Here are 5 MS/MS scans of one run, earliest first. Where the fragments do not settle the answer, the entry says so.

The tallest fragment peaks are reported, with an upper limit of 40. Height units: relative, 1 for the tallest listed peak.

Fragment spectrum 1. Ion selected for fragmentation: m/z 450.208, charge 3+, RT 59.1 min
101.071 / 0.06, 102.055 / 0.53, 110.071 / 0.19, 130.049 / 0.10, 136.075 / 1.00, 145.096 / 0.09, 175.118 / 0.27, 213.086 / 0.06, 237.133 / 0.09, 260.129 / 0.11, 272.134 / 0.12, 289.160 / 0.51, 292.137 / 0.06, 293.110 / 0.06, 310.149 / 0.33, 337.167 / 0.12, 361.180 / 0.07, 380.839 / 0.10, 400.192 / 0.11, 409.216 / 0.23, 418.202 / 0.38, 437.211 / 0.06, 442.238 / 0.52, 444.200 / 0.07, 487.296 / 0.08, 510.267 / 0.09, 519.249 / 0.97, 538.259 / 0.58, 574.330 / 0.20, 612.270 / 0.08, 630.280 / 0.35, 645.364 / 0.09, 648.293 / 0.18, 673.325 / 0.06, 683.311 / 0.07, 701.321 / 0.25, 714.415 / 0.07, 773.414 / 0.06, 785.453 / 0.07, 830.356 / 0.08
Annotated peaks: 175.12 [y(1) +R] | 289.16 [y(2) +N] | 418.20 [y(3) +E] | 519.25 [y(4) +T] | 260.13 [y(4) 2+] | 648.29 [y(5) +E] | 310.15 [b(3) +TAH] | 409.22 [b(4) +V] | 538.26 [b(5) +E] | 701.32 [b(6) +Y] | 830.36 [b(7) +E] | 272.13 [y(2)-NH3] | 400.19 [y(3)-H2O] | 630.28 [y(5)-H2O] | 292.14 [b(3)-H2O] | 683.31 [b(6)-H2O] | 145.10 [a(2)] | 510.27 [a(5)] | 673.33 [a(6)] | 444.20 [parent-H2O 3+] | 237.13 [int. HV] | 293.11 [int. EY] | 437.21 [int. AHVE] | 102.06 [imm E] | 110.07 [imm H] | 136.08 [imm Y]
Putative peptide: TAHVEYETENR (firm)
Mods: none
Matched intensity: 80%

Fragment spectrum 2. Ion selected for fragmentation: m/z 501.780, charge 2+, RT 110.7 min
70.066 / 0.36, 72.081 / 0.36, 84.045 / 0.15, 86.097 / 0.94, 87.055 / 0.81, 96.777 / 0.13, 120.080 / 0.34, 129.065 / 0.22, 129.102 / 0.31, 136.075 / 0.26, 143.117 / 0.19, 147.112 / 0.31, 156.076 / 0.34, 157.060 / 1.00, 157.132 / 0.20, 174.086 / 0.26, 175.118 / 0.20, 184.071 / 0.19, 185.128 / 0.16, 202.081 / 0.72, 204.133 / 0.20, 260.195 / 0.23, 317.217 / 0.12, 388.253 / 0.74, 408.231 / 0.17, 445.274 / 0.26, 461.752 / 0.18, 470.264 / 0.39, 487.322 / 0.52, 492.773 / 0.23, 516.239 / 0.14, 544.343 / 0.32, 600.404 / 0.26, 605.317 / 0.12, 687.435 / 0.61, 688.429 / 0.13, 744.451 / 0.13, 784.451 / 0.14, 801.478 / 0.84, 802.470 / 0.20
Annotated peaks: 147.11 [y(1) +K] | 260.20 [y(2) +L] | 388.25 [y(4) +GA] | 487.32 [y(5) +V] | 600.40 [y(6) +L] | 687.44 [y(7) +S] | 801.48 [y(8) +N] | 202.08 [b(2) +[+57.0215]-GS] | 516.24 [b(5) +NSL] | 129.10 [y(1)-H2O] | 784.45 [y(8)-NH3] | 184.07 [b(2)-H2O] | 87.06 [a(1)] | 174.09 [a(2)] | 492.77 [parent-H2O 2+] | 129.07 [int. GA] | 157.13 [int. AL-CO] | 185.13 [int. AL] | 72.08 [imm V] | 86.10 [imm L/I]
Putative peptide: [+57.0215]-GSNSLVGALK (tentative)

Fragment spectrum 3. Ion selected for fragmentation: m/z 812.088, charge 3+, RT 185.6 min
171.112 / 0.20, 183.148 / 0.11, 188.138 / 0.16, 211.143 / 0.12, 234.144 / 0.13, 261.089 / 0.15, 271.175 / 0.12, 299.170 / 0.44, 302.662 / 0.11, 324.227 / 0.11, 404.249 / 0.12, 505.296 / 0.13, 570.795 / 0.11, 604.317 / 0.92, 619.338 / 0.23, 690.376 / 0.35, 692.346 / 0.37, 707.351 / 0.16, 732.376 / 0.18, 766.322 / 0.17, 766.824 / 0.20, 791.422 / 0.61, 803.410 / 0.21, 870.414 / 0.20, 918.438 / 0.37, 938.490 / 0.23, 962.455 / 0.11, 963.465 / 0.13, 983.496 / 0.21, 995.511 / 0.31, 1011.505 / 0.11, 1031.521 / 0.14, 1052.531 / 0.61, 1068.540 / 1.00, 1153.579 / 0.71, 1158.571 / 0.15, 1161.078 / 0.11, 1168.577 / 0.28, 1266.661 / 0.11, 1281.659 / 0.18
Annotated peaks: 234.14 [y(2) +SK] | 404.25 [y(4) +GL] | 505.30 [y(5) +T] | 619.34 [y(6) +N] | 690.38 [y(7) +A] | 791.42 [y(8) +T] | 938.49 [y(9) +F] | 995.51 [y(10) +G] | 1052.53 [y(11) +G] | 1153.58 [y(12) +T] | 1266.66 [y(13) +I] | 963.47 [y(18) 2+] | 1068.54 [y(20) 2+ +PI] | 1161.08 [y(22) 2+ +GQ] | 171.11 [b(2) +LG] | 299.17 [b(3) +Q] | 1168.58 [b(10)] | 1281.66 [b(11) +I] | 1011.51 [y(19)-NH3 2+] | 271.18 [a(3)] | 183.15 [int. PI-CO] | 211.14 [int. PI] | 324.23 [int. PII] | 707.35 [int. PIIMHD]
Putative peptide: LGQPIIMHDYITGGFTANTGLSK (firm)
Mods: none
Matched intensity: 64%

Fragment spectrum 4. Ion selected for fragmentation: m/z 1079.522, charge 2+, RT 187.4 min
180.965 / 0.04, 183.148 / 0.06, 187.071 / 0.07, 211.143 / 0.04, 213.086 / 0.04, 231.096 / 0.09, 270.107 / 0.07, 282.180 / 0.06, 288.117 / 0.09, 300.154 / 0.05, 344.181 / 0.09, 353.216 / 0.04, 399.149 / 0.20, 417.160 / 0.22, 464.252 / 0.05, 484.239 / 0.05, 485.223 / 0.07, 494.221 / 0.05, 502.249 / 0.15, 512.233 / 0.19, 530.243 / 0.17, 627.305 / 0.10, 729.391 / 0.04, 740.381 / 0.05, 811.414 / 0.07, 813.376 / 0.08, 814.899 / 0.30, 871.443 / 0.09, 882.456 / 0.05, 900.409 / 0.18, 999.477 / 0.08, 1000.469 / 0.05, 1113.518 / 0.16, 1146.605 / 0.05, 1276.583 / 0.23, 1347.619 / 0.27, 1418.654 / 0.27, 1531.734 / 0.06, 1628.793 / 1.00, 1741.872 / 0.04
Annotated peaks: 464.25 [y(4)] | 813.38 [y(7) +GEY] | 900.41 [y(8) +S] | 999.48 [y(9) +V] | 1113.52 [y(10) +N] | 1276.58 [y(11) +Y] | 1347.62 [y(12) +A] | 1418.65 [y(13) +A] | 1628.79 [y(15) +PI] | 814.90 [y(15) 2+] | 1741.87 [y(16) +L] | 871.44 [y(16) 2+] | 288.12 [b(3) +GE[+14.0157]S] | 417.16 [b(4) +E] | 530.24 [b(5) +L] | 740.38 [b(7) +PI] | 811.41 [b(8) +A] | 882.46 [b(9) +A] | 270.11 [b(3)-H2O] | 399.15 [b(4)-H2O] | 512.23 [b(5)-H2O] | 502.25 [a(5)] | 183.15 [int. LP-CO] | 187.07 [int. GE] | 211.14 [int. LP] | 213.09 [int. E[+14.0157]S-H2O] | 231.10 [int. E[+14.0157]S] | 282.18 [int. PIA] | 353.22 [int. PIAA]
Putative peptide: GE[+14.0157]SELPIAAYNVSGEYAM[+15.9949]VK (fair)

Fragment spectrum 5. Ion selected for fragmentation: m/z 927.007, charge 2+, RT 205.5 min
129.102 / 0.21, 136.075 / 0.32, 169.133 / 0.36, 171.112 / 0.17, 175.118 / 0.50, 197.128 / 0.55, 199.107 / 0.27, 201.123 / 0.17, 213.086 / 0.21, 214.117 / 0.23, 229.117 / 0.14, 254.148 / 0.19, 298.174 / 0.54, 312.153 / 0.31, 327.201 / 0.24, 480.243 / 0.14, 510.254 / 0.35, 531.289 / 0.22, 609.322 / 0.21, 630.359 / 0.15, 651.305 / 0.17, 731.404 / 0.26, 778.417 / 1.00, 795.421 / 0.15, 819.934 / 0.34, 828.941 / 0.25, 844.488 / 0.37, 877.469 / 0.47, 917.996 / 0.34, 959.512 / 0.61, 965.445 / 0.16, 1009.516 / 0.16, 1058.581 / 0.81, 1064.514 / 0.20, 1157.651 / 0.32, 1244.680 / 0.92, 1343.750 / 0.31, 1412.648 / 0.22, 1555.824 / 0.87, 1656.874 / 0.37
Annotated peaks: 175.12 [y(1) +R] | 531.29 [y(4) +NLE] | 630.36 [y(5) +V] | 731.40 [y(6) +T] | 844.49 [y(7) +L] | 959.51 [y(8) +D] | 1058.58 [y(9) +V] | 1157.65 [y(10) +V] | 1244.68 [y(11) +S] | 1343.75 [y(12) +V] | 1555.82 [y(14) +PN[+0.9840]] | 778.42 [y(14) 2+] | 1656.87 [y(15) +T] | 828.94 [y(15) 2+] | 877.47 [y(16) 2+ +P] | 197.13 [b(2) +VP] | 298.17 [b(3) +T] | 510.25 [b(5) +PN[+0.9840]] | 609.32 [b(6) +V] | 795.42 [b(8) +SV] | 1009.52 [b(10) +VD] | 819.93 [y(15)-H2O 2+] | 169.13 [a(2)] | 918.00 [parent-H2O 2+] | 171.11 [int. PT-CO] | 199.11 [int. PT] | 201.12 [int. TV] | 213.09 [int. PN[+0.9840]] | 214.12 [int. VN] | 229.12 [int. DL] | 312.15 [int. PN[+0.9840]V] | 327.20 [int. VNL]
Putative peptide: VPTPN[+0.9840]VSVVDLTVNLER (firm)
Mods: deamidation on N5
Matched intensity: 88%

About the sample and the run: Proteolysis was carried out with trypsin. The instrument was Q Exactive, and the fragmentation method was HCD.